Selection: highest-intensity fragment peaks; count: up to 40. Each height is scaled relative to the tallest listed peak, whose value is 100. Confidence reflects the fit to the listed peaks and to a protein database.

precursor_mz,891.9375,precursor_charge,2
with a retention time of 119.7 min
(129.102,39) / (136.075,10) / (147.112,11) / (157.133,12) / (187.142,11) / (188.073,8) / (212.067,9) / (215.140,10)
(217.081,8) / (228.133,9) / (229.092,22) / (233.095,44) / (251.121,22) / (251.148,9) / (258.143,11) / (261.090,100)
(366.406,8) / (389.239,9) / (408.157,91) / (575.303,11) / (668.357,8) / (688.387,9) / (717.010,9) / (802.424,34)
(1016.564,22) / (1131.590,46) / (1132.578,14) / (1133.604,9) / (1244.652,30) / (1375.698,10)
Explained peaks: b2 261.090, b3 408.157, y10 1131.590, a2 233.095, y1-H2O 129.102, y7 802.424, y9 1016.564, y1 147.112, y2-H2O 258.143, y5 575.303, internal TL-CO 187.142, internal TL 215.140, y12 1375.698, y6 688.387, internal LN 228.133, y3 389.239, internal DT 217.081
Peptide candidates:
- MEFMLDTLNLADIEK [high]
Mods: none; Molecular formula: C78H127N17O26S2; Calculated monoisotopic mass: 1781.8580 Da; Intensity explained: 74%; Bonds covered: 9 of 14; Organism: Streptococcus mutans

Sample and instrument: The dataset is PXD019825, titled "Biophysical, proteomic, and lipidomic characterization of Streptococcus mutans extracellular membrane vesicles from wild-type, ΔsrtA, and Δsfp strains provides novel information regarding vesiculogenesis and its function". Source species: Streptococcus mutans serotype C. Sample conditions: material: cytoplasmic membrane; medium: Terleckyj defined medium; genotype: srtA deletion. Digest: trypsin. Instrument = Q Exactive HF.